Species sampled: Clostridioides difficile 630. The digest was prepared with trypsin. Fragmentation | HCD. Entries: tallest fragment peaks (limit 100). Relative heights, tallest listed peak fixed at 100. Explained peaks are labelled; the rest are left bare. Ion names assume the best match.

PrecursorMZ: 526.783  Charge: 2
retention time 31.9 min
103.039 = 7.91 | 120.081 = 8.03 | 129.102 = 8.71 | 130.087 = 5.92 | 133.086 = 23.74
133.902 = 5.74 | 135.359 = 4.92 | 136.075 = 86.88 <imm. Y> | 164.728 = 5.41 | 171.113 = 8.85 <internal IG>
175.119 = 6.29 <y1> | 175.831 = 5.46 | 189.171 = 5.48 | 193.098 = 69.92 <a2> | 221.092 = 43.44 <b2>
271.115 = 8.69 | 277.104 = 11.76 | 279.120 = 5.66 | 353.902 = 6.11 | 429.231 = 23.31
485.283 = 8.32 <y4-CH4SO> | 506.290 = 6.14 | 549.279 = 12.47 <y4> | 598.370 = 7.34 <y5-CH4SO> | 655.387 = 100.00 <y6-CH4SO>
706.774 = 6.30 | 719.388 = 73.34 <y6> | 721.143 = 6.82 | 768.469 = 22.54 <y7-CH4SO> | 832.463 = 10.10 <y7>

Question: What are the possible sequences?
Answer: GYIGLM[Oxidation]NIR (0.95)

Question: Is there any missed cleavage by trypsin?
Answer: Missed sites: 0.

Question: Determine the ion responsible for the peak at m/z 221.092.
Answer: At m/z 221.092: b2, corresponding to the first 2 residues (GY), charge 1+.

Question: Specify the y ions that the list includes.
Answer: y1, y4, y6 and y7.

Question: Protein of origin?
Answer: Membrane protein (CD630_00300, Q18CB5), residues 61 to 69.